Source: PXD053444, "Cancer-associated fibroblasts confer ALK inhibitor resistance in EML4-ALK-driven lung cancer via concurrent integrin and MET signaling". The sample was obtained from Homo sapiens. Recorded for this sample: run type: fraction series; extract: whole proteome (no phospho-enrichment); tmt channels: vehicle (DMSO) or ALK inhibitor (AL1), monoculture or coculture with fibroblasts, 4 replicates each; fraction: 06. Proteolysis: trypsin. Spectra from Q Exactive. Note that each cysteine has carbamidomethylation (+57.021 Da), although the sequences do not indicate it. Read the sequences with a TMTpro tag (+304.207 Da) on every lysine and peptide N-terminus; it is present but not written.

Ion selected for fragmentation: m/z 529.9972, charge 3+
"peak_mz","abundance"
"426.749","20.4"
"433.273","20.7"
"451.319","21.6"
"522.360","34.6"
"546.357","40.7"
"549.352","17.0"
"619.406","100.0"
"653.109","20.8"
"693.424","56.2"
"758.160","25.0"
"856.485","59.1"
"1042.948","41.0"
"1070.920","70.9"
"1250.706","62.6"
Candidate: QLFYLPAK
Confidence in the match: near certain, 99%
Next best: -
Precursor mass error: +1.0 ppm
Intensity explained: 56%
Taxon: Homo sapiens
Measured neutral mass: 1586.970 Da
Residues the ladder does not order: none
Labelled peaks:
433.273  b1
451.319  y1
522.360  y2
546.357  b2
619.406  y3
693.424  b3
856.485  b4